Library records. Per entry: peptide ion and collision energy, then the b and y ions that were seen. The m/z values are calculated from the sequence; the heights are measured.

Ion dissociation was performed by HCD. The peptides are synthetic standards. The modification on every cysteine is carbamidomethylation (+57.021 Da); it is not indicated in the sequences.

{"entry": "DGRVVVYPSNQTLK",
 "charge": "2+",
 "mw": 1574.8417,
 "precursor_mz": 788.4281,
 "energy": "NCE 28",
 "peaks": [[147.113, 28, "y1"], [260.197, 25, "y2"], [329.157, 10, "b3"], [361.245, 18, "y3"], [428.225, 5, "b4"], [443.743, 2, "b8^2+"], [489.303, 6, "y4"], [527.294, 14, "b5"], [544.280, 3, "b10^2+"], [603.346, 4, "y5"], [608.309, 14, "b11^2+"], [626.362, 42, "b6"], [658.833, 16, "b12^2+"], [690.378, 5, "y6"], [702.404, 2, "y12^2+"], [715.375, 2, "b13^2+"], [730.915, 100, "y13^2+"], [787.431, 44, "y7"], [789.425, 95, "b7"], [886.478, 3, "b8"], [950.494, 20, "y8"], [973.510, 11, "b9"], [1049.563, 7, "y9"], [1087.553, 11, "b10"], [1148.631, 3, "y10"], [1215.612, 9, "b11"], [1247.699, 4, "y11"], [1316.659, 9, "b12"], [1429.743, 7, "b13"]]}

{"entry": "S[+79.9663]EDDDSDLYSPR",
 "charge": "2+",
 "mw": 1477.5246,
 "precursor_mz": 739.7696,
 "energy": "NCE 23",
 "peaks": [[175.119, 8, "y1"], [272.172, 42, "y2"], [297.048, 9, "b2"], [359.204, 100, "y3"], [522.267, 36, "y4"], [635.351, 14, "y5"], [750.378, 18, "y6"], [837.410, 28, "y7"], [952.437, 16, "y8"], [1067.464, 22, "y9"], [1120.335, 8, "b9"], [1182.491, 24, "y10"]]}

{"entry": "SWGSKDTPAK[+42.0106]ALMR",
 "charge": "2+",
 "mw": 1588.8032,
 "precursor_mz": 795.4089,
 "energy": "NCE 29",
 "peaks": [[175.119, 16, "y1"], [274.119, 39, "b2"], [331.140, 23, "b3"], [418.172, 8, "b4"], [419.243, 9, "y3"], [490.281, 14, "y4"], [586.826, 24, "y10^2+"], [630.342, 12, "y11^2+"], [658.853, 68, "y12^2+"], [661.294, 25, "b6"], [762.342, 22, "b7"], [828.476, 100, "y7"], [929.524, 58, "y8"], [1044.551, 90, "y9"], [1172.646, 9, "y10"], [1316.699, 25, "y12"]]}

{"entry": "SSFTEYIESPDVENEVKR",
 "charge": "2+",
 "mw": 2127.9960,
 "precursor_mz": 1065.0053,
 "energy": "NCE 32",
 "peaks": [[175.071, 3, "b2"], [175.119, 15, "y1"], [303.214, 6, "y2"], [322.140, 6, "b3"], [402.282, 8, "y3"], [423.187, 12, "b4"], [531.325, 3, "y4"], [543.283, 5, "y9^2+"], [552.230, 17, "b5"], [586.799, 4, "y10^2+"], [645.368, 14, "y5"], [707.862, 2, "y12^2+"], [715.293, 19, "b6"], [774.410, 11, "y6"], [789.394, 6, "y13^2+"], [828.377, 5, "b7"], [853.915, 2, "y14^2+"], [873.479, 36, "y7"], [904.439, 2, "y15^2+"], [957.420, 4, "b8"], [977.949, 1, "b17^2+"], [988.506, 8, "y8"], [1044.452, 1, "b9"], [1085.559, 100, "y9"], [1172.591, 89, "y10"], [1301.633, 99, "y11"], [1414.717, 56, "y12"], [1577.781, 34, "y13"], [1706.823, 8, "y14"], [1807.871, 3, "y15"]]}

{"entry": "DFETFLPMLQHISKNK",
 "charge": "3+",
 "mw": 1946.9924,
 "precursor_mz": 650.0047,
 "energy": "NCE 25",
 "peaks": [[147.113, 5, "y1"], [261.156, 2, "y2"], [263.103, 49, "b2"], [392.145, 20, "b3"], [476.283, 2, "y4"], [484.288, 2, "y8^2+"], [493.193, 13, "b4"], [549.808, 2, "y9^2+"], [598.334, 82, "y10^2+"], [640.261, 3, "b5"], [654.876, 53, "y11^2+"], [726.426, 2, "y6"], [728.411, 65, "y12^2+"], [753.345, 5, "b6"], [778.935, 100, "y13^2+"], [843.456, 93, "y14^2+"], [1195.662, 5, "y10"]]}

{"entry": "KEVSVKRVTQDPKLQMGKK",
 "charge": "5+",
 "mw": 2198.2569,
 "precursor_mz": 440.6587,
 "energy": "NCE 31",
 "peaks": [[147.113, 56, "y1"], [258.145, 4, "b2"], [275.208, 7, "y2"], [310.525, 100, "y8^3+"], [332.229, 22, "y3"], [343.213, 4, "b9^3+"], [352.710, 7, "y6^2+"], [357.213, 7, "b3"], [416.757, 19, "y7^2+"], [424.242, 22, "b11^3+"], [425.236, 7, "y11^3+"], [444.245, 4, "b4"], [458.259, 4, "y12^3+"], [463.270, 22, "y4"], [465.284, 85, "y8^2+"], [510.292, 11, "y13^3+"], [536.986, 4, "b14^3+"], [543.314, 4, "b5"], [552.991, 7, "y14^3+"], [578.346, 7, "b10^2+"], [591.328, 11, "y5"], [615.024, 7, "y16^3+"], [635.859, 30, "b11^2+"], [642.359, 4, "b17^3+"], [684.386, 4, "b12^2+"], [704.412, 19, "y6"], [832.507, 7, "y7"]]}

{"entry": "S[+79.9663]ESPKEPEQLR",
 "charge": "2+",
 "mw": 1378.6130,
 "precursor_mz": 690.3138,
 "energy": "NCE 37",
 "peaks": [[175.119, 12, "y1"], [288.203, 2, "y2"], [416.262, 7, "y3"], [450.251, 8, "y7^2+"], [498.777, 19, "y8^2+"], [542.293, 9, "y9^2+"], [545.304, 2, "y4"], [606.815, 1, "y10^2+"], [642.357, 100, "y5"], [771.400, 44, "y6"], [899.495, 19, "y7"], [996.547, 26, "y8"], [1083.579, 3, "y9"]]}

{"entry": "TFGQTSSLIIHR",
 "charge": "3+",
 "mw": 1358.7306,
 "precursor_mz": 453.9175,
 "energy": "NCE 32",
 "peaks": [[156.593, 2, "y2^2+"], [175.119, 39, "y1"], [213.135, 6, "y3^2+"], [249.123, 26, "b2"], [269.677, 5, "y4^2+"], [306.145, 3, "b3"], [312.178, 50, "y2"], [326.219, 4, "y5^2+"], [369.735, 6, "y6^2+"], [413.251, 6, "y7^2+"], [425.262, 100, "y3"], [434.203, 5, "b4"], [463.775, 12, "y8^2+"], [527.804, 1, "y9^2+"], [535.251, 3, "b5"], [538.346, 83, "y4"], [556.315, 13, "y10^2+"], [629.849, 2, "y11^2+"], [651.430, 34, "y5"], [738.462, 47, "y6"], [825.494, 61, "y7"], [926.542, 67, "y8"]]}

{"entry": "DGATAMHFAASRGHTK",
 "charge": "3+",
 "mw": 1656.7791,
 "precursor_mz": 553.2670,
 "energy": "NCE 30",
 "peaks": [[147.113, 7, "y1"], [173.056, 53, "b2"], [244.093, 27, "b3"], [248.160, 9, "y2"], [345.140, 9, "b4"], [414.228, 1, "y8^2+"], [416.178, 6, "b5"], [487.213, 1, "b10^2+"], [487.762, 10, "y9^2+"], [556.291, 47, "y10^2+"], [621.812, 44, "y11^2+"], [657.330, 66, "y12^2+"], [684.277, 1, "b7"], [685.374, 3, "y6"], [705.820, 7, "b14^2+"], [707.854, 100, "y13^2+"], [743.373, 26, "y14^2+"], [756.411, 6, "y7"], [771.883, 7, "y15^2+"], [827.448, 16, "y8"], [974.517, 17, "y9"], [1111.576, 2, "y10"]]}

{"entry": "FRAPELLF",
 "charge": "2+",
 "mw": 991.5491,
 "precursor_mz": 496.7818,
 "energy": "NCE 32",
 "peaks": [[166.086, 45, "y1"], [279.170, 9, "y2"], [301.158, 3, "b5^2+"], [304.177, 3, "b2"], [357.700, 4, "b6^2+"], [375.214, 3, "b3"], [601.309, 55, "b5"], [714.393, 100, "b6"], [827.477, 35, "b7"]]}

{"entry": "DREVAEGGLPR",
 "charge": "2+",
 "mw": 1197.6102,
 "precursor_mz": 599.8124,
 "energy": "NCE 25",
 "peaks": [[175.119, 2, "y1"], [272.135, 2, "b2"], [272.172, 4, "y2"], [499.299, 11, "y5"], [542.299, 100, "y10^2+"], [628.341, 2, "y6"], [699.378, 5, "y7"], [700.326, 8, "b6"], [798.447, 4, "y8"], [814.369, 2, "b8"], [927.453, 15, "b9"], [1024.506, 2, "b10"]]}

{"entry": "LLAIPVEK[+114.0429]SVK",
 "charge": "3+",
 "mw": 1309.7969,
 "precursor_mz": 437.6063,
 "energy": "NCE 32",
 "peaks": [[147.113, 14, "y1"], [227.175, 35, "b2"], [246.181, 4, "y2"], [298.213, 40, "b3"], [333.213, 12, "y3"], [411.297, 18, "b4"], [450.761, 100, "y7^2+"], [507.303, 3, "y8^2+"], [508.349, 5, "b5"], [575.351, 27, "y4"], [704.394, 63, "y5"], [803.462, 30, "y6"], [900.515, 72, "y7"], [1013.599, 2, "y8"]]}

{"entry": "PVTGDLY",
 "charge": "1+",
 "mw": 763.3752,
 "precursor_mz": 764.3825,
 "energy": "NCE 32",
 "peaks": [[182.081, 6, "y1"], [197.128, 68, "b2"], [295.165, 18, "y2"], [298.176, 41, "b3"], [355.198, 12, "b4"], [467.214, 2, "y4"], [470.225, 100, "b5"], [568.261, 12, "y5"], [583.309, 23, "b6"]]}

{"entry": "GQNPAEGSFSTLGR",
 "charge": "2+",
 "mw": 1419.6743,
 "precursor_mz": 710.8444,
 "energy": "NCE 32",
 "peaks": [[175.119, 8, "y1"], [186.087, 60, "b2"], [232.140, 11, "y2"], [300.130, 20, "b3"], [345.224, 6, "y3"], [397.183, 3, "b4"], [446.272, 15, "y4"], [468.220, 2, "b5"], [533.304, 16, "y5"], [561.283, 51, "y11^2+"], [597.263, 4, "b6"], [618.304, 7, "y12^2+"], [654.284, 1, "b7"], [680.373, 18, "y6"], [741.316, 1, "b8"], [767.405, 17, "y7"], [824.426, 86, "y8"], [953.469, 57, "y9"], [1024.506, 30, "y10"], [1121.559, 100, "y11"], [1235.601, 18, "y12"], [1246.570, 3, "b13"]]}